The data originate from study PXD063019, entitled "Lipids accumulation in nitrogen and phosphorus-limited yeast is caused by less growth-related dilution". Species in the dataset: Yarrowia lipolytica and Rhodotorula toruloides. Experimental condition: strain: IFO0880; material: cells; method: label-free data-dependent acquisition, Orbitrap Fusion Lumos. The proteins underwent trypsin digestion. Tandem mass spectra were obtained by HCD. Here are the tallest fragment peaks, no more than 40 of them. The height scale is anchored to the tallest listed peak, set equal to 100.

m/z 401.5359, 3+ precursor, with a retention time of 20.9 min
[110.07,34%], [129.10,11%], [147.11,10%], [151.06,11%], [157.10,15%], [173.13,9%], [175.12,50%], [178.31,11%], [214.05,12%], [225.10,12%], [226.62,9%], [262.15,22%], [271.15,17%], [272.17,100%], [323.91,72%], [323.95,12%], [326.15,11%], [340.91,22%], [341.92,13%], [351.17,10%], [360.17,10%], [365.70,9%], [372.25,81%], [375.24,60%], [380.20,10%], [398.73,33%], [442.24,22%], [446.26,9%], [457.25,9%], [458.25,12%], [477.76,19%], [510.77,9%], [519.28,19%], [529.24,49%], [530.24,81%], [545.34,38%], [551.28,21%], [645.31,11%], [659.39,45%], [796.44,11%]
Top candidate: TM[Oxidation]ASHNGILSR - confident, 99%
Modifications: oxidation on M2 | Elemental formula: C48H83N17O17S | Theoretical neutral mass: 1201.5874 Da | Precursor mass error: -1.2 ppm | Share of listed intensity explained: 38% | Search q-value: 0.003 | Precursor neutral mass: 1201.586 Da | Order not fixed by the main ion series: G7-I8
Peaks accounted for:
110.07 → imm(H)
175.12 → y1
262.15 → y2
375.24 → y3
380.20 → precursor-CH4SO³⁺
398.73 → y7²⁺
442.24 → y8²⁺
477.76 → y9²⁺
519.28 → y10-CH4SO²⁺
545.34 → y5
551.28 → y10²⁺
659.39 → y6
796.44 → y7